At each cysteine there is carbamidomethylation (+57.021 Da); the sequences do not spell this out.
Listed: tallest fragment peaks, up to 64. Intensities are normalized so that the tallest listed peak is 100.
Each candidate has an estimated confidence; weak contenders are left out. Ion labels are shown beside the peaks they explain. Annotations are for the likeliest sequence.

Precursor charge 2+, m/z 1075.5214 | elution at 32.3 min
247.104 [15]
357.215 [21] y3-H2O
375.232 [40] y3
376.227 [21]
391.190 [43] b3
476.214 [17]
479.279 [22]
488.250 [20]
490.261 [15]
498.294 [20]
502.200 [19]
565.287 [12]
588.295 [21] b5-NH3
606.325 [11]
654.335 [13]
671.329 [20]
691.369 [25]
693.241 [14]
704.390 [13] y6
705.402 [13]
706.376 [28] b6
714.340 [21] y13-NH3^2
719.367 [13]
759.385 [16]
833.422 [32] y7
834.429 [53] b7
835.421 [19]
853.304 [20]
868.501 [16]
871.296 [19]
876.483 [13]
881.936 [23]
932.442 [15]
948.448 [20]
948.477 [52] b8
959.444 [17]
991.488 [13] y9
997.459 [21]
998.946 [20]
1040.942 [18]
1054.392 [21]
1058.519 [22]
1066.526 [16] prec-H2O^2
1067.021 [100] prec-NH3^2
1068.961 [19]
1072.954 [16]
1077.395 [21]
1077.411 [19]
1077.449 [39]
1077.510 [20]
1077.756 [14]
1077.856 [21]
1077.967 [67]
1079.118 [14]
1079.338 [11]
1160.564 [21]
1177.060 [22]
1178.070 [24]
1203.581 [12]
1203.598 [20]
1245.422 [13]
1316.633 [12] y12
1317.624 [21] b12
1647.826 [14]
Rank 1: QYVLTTQNPNGTESEITVR, 0.90
Mods: none
Formula: C91H148N26O34
Explained intensity: 34%
Backbone bonds with an ion: 8 of 18
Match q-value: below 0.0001

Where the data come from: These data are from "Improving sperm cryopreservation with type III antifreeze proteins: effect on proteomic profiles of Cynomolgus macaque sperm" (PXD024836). Proteolysis was carried out with trypsin. Instrument = timsTOF Pro.